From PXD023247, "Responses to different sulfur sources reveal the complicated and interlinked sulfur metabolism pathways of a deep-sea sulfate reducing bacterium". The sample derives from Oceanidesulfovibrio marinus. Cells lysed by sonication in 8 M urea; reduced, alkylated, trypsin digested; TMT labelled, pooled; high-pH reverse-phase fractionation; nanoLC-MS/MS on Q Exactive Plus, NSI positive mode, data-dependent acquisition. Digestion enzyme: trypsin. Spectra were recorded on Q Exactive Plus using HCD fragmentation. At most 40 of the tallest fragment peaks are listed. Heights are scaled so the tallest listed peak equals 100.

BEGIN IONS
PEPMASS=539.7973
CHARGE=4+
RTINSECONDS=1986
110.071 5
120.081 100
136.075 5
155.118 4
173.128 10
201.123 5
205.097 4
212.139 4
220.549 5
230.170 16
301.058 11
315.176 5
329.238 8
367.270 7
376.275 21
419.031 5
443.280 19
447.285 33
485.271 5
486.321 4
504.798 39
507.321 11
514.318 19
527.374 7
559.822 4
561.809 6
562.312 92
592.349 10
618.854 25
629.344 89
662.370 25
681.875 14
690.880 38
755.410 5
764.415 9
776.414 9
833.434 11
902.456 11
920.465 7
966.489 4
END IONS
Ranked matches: {"(+229.16)-VNADFGSLDDC(+57.02)K(+229.16)K(+229.16)": "99%"}
Chemical formula: C85[13C]12H157N20[15N]3O29S
Cleavages seen: 12 of 12
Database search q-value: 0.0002
Neutral mass: 2155.160 Da
Stretches of unproven order: none
Peak labels: 376.275 -> y1, 367.270 -> y2²⁺, 447.285 -> y3²⁺, 504.798 -> y4²⁺, 562.312 -> y5²⁺, 618.854 -> y6²⁺, 662.370 -> y7²⁺, 690.880 -> y8²⁺, 764.415 -> y9²⁺, 329.238 -> b1, 443.280 -> b2, 514.318 -> b3, 629.344 -> b4, 776.414 -> b5, 833.434 -> b6, 920.465 -> b7, 681.875 -> y8-H2O²⁺, 755.410 -> y9-H2O²⁺, 902.456 -> b7-H2O, 486.321 -> a3, 173.128 -> internal SL-CO, 201.123 -> internal SL, 205.097 -> internal FG, 120.081 -> immonium F, 230.170 -> tag ion